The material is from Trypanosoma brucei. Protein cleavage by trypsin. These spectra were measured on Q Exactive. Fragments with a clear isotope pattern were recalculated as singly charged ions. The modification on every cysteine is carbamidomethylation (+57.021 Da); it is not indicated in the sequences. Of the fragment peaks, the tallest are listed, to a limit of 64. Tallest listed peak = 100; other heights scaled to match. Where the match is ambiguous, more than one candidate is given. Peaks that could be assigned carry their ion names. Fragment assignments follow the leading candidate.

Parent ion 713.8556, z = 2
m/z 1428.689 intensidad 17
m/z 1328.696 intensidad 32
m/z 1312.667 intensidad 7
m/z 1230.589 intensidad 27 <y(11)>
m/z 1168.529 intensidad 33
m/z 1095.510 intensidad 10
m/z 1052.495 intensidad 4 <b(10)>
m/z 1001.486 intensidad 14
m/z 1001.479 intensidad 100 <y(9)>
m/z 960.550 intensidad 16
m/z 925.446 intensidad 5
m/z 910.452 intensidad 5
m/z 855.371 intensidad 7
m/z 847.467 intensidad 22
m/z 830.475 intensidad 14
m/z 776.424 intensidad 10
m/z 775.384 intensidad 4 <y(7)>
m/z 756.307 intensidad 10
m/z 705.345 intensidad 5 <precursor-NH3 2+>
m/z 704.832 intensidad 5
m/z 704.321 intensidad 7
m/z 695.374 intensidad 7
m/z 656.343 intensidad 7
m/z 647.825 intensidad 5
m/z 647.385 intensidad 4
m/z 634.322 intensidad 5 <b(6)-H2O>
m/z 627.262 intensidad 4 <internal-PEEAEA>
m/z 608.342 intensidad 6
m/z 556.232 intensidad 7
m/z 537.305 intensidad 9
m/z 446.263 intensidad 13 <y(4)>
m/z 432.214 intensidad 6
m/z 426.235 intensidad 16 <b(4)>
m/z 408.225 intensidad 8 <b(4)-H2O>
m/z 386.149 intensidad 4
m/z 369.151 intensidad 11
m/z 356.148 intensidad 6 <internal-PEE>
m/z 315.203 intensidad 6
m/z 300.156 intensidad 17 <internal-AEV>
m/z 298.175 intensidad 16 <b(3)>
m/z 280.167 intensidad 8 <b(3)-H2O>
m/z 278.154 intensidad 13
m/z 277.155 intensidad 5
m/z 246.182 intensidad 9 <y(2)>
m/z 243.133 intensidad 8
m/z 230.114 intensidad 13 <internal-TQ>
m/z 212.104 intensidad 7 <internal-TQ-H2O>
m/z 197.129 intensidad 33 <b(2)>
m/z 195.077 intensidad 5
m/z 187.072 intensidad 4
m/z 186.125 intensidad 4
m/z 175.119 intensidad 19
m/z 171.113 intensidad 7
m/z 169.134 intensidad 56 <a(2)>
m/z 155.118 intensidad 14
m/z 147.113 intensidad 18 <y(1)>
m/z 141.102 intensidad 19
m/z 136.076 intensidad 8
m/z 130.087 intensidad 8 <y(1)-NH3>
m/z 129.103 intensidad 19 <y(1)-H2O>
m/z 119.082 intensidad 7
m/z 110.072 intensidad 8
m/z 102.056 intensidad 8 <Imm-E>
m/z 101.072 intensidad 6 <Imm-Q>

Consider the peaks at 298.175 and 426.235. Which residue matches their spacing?
With a residue mass of 128.059, glutamine (Q) matches the gap of 128.060.

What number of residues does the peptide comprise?
13 residues in total.

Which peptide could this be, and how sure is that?
1. PVTQPEEAEAEVK | 99%

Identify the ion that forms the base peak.
Peak at m/z 1001.479, assigned y(9): the last 9 residues (PEEAEAEVK), charge 1+.

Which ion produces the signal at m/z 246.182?
For m/z 246.182, the assignment is y(2): the last 2 residues (VK), charge 1+.

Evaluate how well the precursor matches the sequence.
Theoretical m/z 713.8566; mass error -1.5 ppm.